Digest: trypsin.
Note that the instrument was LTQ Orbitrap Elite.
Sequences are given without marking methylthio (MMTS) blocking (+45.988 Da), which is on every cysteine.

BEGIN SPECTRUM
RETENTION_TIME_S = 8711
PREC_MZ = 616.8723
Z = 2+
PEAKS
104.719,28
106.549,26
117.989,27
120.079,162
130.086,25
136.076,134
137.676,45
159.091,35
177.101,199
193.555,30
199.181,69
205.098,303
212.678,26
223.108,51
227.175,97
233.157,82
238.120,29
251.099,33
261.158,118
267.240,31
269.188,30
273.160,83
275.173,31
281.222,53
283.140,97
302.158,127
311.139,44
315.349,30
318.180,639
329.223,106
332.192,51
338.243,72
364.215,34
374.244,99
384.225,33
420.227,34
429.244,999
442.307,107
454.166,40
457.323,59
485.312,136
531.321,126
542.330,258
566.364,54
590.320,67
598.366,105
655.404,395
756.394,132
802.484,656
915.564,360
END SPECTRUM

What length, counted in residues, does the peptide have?
11 residues long.

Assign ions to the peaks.
immonium F	120.079
y1-NH3	130.086
a2	177.101
LL-CO internal	199.181
b2	205.098
LL internal	227.175
FL internal	261.158
y2	275.173
PGQ internal	283.140
b3	318.180
y3	332.192
FLL internal	374.244
y4	429.244
y5	542.330
y6	655.404
y7	802.484
y8	915.564

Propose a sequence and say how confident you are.
GFLLFLLPGQK (confident, 99%)